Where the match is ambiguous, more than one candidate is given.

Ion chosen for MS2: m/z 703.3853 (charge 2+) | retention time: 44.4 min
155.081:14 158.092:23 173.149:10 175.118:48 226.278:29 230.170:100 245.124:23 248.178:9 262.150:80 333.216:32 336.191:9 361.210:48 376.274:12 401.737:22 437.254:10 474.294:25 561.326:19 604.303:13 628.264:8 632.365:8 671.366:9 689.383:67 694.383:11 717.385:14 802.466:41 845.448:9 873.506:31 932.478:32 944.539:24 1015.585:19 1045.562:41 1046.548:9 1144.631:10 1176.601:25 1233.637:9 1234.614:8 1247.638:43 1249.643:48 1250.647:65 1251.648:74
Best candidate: (tmt)-MLSQLAAAESR, probability 99%
Chemical formula: C56[13C]4H105N16[15N]O19S; Calculated mass: 1404.7598 Da; Error: -2.7 ppm; Matched intensity: 63%; Taxon: Homo sapiens; Precursor neutral mass: 1404.756 Da; Residues whose order the peaks leave open: none
Annotation:
155.081 14 ?
158.092 23 y1-NH3
173.149 10 ?
175.118 48 y1
226.278 29 ?
230.170 100 tag ion
245.124 23 y2-NH3
248.178 9 ?
262.150 80 y2
333.216 32 a1
336.191 9 ?
361.210 48 b1
376.274 12 ?
401.737 22 ?
437.254 10 ?
474.294 25 b2
561.326 19 b3
604.303 13 y6
628.264 8 ?
632.365 8 ?
671.366 9 ?
689.383 67 b4
694.383 11 precursor-H2O^2
717.385 14 y7
802.466 41 b5
845.448 9 y8
873.506 31 b6
932.478 32 y9
944.539 24 b7
1015.585 19 b8
1045.562 41 y10
1046.548 9 ?
1144.631 10 b9
1176.601 25 ?
1233.637 9 ?
1234.614 8 ?
1247.638 43 ?
1249.643 48 ?
1250.647 65 ?
1251.648 74 ?

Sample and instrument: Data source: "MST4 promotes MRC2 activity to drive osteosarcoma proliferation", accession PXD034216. Species of origin: Homo sapiens. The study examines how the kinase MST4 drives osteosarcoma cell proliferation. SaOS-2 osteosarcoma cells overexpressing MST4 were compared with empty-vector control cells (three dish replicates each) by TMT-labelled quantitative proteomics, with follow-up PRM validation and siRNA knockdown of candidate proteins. Conditions of this sample: strain: SaOS-2; material: osteosarcoma cells; tmt mix: MST4 overexpression and empty vector control, three replicates each. Digestion enzyme: trypsin. Precursors were fragmented using HCD; instrument: Orbitrap Fusion.